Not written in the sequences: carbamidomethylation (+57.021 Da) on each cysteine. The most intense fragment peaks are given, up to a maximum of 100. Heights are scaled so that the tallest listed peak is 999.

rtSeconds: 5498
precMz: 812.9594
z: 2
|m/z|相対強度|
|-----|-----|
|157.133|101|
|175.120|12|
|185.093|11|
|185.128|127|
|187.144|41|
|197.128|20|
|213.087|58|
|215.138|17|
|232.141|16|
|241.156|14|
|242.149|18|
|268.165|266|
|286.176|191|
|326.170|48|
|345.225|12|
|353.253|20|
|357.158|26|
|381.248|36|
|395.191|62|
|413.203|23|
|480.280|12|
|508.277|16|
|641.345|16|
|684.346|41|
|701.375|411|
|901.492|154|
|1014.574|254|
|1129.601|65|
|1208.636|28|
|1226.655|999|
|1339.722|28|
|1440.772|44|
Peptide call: AITLPDLSIPMQLGR
Estimated probability: 99%
Close rivals: none in contention
PTMs: none; Mass error: +1.5 ppm; Explained intensity: 93%; Order taken from the database: A1-I2, S8-I9, P10-Q12
What each peak is:
y11	1226.655
y6	701.375
b3-H2O	268.165
y9	1014.574
b3	286.176
y8	901.492
b2	185.128
a2	157.133
y10	1129.601
PD internal	213.087
LPD internal	326.170
IT-CO internal	187.144
y6-NH3	684.346
b4-H2O	381.248
y11-H2O	1208.636
PMQ internal	357.158
PDLS internal	413.203
IT-H2O internal	197.128
QL internal	242.149
IT internal	215.138
y2	232.141
y3	345.225
y1	175.120
PD-CO internal	185.093

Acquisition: In terms of species, the sample is from Apis mellifera. Protein cleavage by trypsin. Measurements were performed with Q Exactive as the instrument.